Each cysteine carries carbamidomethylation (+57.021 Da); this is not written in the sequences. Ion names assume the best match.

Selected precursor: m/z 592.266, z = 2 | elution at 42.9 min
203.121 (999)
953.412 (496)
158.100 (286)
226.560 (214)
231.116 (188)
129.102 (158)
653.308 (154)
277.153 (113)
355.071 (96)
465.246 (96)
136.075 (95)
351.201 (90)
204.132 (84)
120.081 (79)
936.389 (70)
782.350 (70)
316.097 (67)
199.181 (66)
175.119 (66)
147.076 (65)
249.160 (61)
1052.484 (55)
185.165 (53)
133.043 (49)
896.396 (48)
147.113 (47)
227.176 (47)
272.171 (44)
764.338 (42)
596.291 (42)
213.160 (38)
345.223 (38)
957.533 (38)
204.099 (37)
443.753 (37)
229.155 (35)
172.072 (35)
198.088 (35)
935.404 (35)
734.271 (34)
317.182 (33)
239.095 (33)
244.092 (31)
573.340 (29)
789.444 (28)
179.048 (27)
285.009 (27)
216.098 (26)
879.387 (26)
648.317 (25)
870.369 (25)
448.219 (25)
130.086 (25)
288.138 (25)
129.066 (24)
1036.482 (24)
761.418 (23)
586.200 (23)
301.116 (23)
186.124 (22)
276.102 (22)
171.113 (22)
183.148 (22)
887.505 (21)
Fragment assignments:
y1 +K	147.11
y2 +G	204.13
y3 +F	351.20
y4 +N	465.25
y5 +M	596.29
y6 +G	653.31
y7 +E	782.35
y8 +N	896.40
y9 +G	953.41
y10 +V	1052.48
b2 +MV	231.12
b3 +G	288.14
y1-H2O	129.10
y1-NH3	130.09
y2-H2O	186.12
y4-NH3	448.22
y7-H2O	764.34
y9-H2O	935.40
y9-NH3	936.39
a2	203.12
int(GN)	172.07
int(NE-CO)	216.10
int(NE)	244.09
int(GNE)	301.12
immonium F	120.08
Assignment: MVGNEGMNFGK - high, 99%
Modified residues: none; Chemical formula: C49H78N14O16S2; Bonds covered: 10 of 10; Protein: Major Facilitator Superfamily protein (CBS1_07285, A0ABX5QSR6); Position in protein: 3-13; Organism: Fervidobacterium changbaicum; Measured neutral mass: 1182.517 Da; Residues the ladder does not order: none

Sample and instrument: Biological source: Fervidobacterium changbaicum. Experimental condition: strain: CBS-1; genome: CP026721. Digest: trypsin. The spectra were recorded on Orbitrap Exploris 480.